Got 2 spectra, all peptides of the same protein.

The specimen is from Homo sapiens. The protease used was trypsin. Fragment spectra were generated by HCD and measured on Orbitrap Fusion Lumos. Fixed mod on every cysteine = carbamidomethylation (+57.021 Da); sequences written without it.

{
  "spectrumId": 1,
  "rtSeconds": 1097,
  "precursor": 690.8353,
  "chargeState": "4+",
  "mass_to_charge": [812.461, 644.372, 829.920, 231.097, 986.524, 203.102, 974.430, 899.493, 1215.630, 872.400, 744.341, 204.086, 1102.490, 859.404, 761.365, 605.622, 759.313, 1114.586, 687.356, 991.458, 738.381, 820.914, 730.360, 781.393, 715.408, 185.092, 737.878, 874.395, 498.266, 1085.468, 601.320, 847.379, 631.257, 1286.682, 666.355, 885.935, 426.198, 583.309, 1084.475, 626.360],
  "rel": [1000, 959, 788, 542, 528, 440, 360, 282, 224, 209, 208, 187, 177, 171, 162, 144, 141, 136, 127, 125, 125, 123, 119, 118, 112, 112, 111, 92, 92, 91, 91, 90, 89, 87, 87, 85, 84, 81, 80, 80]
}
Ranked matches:
- TEIKEEEDQPSTSATQSSPAPGQSKK (0.99)
Marked peaks:
  812.46 y8
  644.37 y6
  829.92 y17(2+)
  231.10 b2
  986.52 y10
  203.10 a2
  974.43 b8
  899.49 y9
  1215.63 y12
  1102.49 b9
  859.40 b7
  1114.59 y11
  687.36 y14(2+)
  738.38 y15(2+) isotope
  820.91 y17-H2O(2+)
  730.36 b6
  781.39 y16(2+)
  715.41 y7
  185.09 PS internal
  737.88 y15(2+)
  498.27 PGQSK internal
  1085.47 b9-NH3
  601.32 b5
  583.31 b5-H2O
  1084.48 b9-H2O
  626.36 y6-H2O

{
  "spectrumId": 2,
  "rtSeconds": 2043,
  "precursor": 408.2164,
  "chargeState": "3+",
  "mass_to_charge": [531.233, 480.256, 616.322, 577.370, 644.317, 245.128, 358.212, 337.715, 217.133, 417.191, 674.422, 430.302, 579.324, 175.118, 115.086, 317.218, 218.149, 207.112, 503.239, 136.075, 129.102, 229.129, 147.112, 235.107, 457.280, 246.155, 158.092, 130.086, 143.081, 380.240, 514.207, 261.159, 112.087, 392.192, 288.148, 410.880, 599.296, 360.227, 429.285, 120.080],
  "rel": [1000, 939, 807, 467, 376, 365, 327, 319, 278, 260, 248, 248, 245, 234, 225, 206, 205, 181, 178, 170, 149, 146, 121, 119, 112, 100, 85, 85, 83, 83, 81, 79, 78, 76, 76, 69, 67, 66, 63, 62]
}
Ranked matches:
- RMENLVAYAR (0.99)
Marked peaks:
  531.23 b4
  480.26 y4
  616.32 a5
  644.32 b5
  417.19 b3
  579.32 y5
  175.12 y1
  207.11 AY-CO internal
  503.24 a4
  136.08 Imm-Y
  229.13 y2-NH3
  235.11 AY internal
  246.16 y2
  158.09 y1-NH3
  514.21 b4-NH3
  112.09 Imm-R-NH3
  392.19 y3-NH3
  288.15 b2

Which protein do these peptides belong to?
Histone acetyltransferase p300 (EP300, Q09472).